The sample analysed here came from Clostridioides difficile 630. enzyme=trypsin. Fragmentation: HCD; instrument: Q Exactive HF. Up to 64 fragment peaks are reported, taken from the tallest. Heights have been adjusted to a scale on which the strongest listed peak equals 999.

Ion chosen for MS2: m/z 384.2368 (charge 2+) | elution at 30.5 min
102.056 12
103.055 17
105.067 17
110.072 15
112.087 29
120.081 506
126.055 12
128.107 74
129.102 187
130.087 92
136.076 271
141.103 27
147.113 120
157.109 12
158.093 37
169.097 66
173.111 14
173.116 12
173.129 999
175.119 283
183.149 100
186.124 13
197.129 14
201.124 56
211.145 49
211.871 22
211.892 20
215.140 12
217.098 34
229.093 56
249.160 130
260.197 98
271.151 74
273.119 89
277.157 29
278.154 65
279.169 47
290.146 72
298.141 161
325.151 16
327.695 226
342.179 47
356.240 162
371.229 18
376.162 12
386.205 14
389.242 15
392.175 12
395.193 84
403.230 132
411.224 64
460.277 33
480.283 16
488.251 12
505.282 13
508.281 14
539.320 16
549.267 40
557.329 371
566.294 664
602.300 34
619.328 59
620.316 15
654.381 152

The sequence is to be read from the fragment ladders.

The neutral mass is 766.459 Da for the 2+ precursor at m/z 384.2368.

y ladder, read from the C-terminal end, beginning with water plus a proton (19.018):
y1 147.113: +128.095 = K
y2 260.197: +113.084 = L/I
y3 389.242: +129.045 = E
y4 460.277: +71.035 = A
y5 557.329: +97.052 = P
y6 654.381: +97.052 = P
Spacing between the final y ion and MH+: 113.09 = L/I

Series: b; read from: N-terminus; start: a proton (1.007):
b2 211.145: +210.138 = a gap that fits L/I + P (order open)
b? 508.281: +297.136 = a gap that this step does not resolve
Taking water and the last b ion from MH+ leaves 241.17 = a gap that fits K + L/I (order open)

The matched peptide reads IPPAELK and has a calculated mass of 766.459 Da. Caveat: nothing in these steps tells L from I.

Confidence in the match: 0.99
Ion assignments: {"y5": 557.329, "y6^2+": 327.695, "y1-H2O": 129.102, "internal PAE": 298.141, "y6": 654.381, "y1": 147.113, "a2": 183.149, "y2": 260.197, "y1-NH3": 130.087, "internal PPAE": 395.193, "internal PAEL": 411.224, "b2": 211.145, "y5^2+": 279.169, "y4": 460.277, "y3-H2O": 371.229, "a5": 480.283, "y5-H2O": 539.320, "y3": 389.242, "b5": 508.281, "E immonium": 102.056}